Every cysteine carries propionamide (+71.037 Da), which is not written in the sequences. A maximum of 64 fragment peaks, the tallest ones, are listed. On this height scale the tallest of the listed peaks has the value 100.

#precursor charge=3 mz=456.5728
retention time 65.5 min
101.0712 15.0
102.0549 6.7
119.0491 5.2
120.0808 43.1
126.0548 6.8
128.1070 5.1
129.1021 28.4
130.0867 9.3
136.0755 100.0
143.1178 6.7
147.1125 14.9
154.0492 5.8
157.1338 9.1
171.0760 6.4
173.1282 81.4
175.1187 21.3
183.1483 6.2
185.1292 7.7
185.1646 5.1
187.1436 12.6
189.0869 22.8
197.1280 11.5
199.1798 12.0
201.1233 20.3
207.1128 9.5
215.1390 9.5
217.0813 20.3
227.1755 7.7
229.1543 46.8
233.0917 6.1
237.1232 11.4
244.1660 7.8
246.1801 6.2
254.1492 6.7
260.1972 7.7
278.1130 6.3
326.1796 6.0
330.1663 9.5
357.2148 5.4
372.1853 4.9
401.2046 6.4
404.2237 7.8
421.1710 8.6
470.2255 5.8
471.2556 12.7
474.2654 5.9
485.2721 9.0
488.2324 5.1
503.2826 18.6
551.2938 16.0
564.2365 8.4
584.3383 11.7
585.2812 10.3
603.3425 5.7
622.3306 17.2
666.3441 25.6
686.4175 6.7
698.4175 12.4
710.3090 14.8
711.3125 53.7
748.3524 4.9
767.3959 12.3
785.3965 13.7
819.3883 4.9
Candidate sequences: {"SEIASLTYEQVK": 0.99}
Modifications: none; Error: -1.1 ppm; Explained intensity: 40%; Backbone bonds with an ion: 9 of 11; Observed mass: 1366.697 Da; Stretches of unproven order: S1-E2, E9-Q10
Peak labels: 147.1125 [y1] | 246.1801 [y2] | 503.2826 [y4] | 666.3441 [y5] | 767.3959 [y6] | 217.0813 [b2] | 330.1663 [b3] | 401.2046 [b4] | 488.2324 [b5] | 129.1021 [y1-H2O] | 130.0867 [y1-NH3] | 229.1543 [y2-NH3] | 357.2148 [y3-NH3] | 485.2721 [y4-H2O] | 470.2255 [b5-H2O] | 189.0869 [a2] | 421.1710 [internal YEQ] | 101.0712 [imm Q] | 102.0549 [imm E] | 136.0755 [imm Y]

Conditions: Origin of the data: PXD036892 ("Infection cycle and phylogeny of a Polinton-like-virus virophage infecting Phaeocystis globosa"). Viral lysates: SDS lysis, SDS-PAGE and in-gel trypsin digestion, 60 min gradient. Cells: SDS lysis, bead beating and sonication, S-Trap in-solution trypsin digestion, 120 min gradient. Nano-LC-MS/MS on Q Exactive Plus or HF, positive mode, data-dependent HCD. Experimental condition: method: Q Exactive HF. Digestion of the proteins employed trypsin. Fragmentation was done with HCD.